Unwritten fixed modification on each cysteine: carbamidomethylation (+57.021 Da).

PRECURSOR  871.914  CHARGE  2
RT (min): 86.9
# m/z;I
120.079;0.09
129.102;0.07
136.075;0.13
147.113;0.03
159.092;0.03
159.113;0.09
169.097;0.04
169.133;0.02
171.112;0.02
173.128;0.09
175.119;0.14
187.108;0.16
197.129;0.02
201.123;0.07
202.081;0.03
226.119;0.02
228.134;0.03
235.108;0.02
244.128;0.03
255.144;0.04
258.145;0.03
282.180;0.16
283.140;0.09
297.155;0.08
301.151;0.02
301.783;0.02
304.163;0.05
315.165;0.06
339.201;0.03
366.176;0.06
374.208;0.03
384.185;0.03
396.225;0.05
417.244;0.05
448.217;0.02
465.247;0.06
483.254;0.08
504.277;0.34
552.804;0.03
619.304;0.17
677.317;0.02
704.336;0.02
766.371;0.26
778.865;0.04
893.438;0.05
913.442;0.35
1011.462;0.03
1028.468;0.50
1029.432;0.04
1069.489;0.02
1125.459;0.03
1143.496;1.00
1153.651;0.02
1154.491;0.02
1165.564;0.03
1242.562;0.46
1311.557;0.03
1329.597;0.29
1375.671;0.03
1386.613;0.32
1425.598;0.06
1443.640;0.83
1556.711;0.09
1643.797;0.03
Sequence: VSLGGSVDDFFDSLER, 0.99
Calculated monoisotopic mass: 1741.8159 Da
Intensity explained: 83%
Backbone bonds with an ion: 14 of 15
Protein match: Alpha-mannosidase (SMACR_00353, A0A8S8ZHH8)
Organism: Sordaria macrospora
Precursor neutral mass: 1741.813 Da
Fragment matches: 175.119: y1 +R, 304.163: y2 +E, 417.244: y3 +L, 504.277: y4 +S, 619.304: y5 +D, 766.371: y6 +F, 913.442: y7 +F, 1028.468: y8 +D, 1143.496: y9 +D, 1242.562: y10 +V, 1329.597: y11 +S, 1386.613: y12 +G, 1443.640: y13 +G, 1556.711: y14 +L, 778.865: y14 2+, 187.108: b2 +VS, 169.097: b2-H2O, 282.180: b3-H2O, 339.201: b4-H2O, 396.225: b5-H2O, 483.254: b6-H2O, 159.113: a2, 171.112: internal LG, 173.128: internal SL-CO, 201.123: internal SL, 202.081: internal GGS, 226.119: internal GSV-H2O, 228.134: internal LGG, 244.128: internal GSV, 258.145: internal SLG, 301.151: internal GGSV, 315.165: internal SLGG, 120.079: imm F

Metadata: Origin (species): Sordaria macrospora. Conditions of this sample: strain: R19027 (wild type); genotype: wild type; genome: PRJNA391581; material: mycelium; time: 7 days; medium: BMM liquid medium; method: trypsin digestion, pH 8. Digested with trypsin.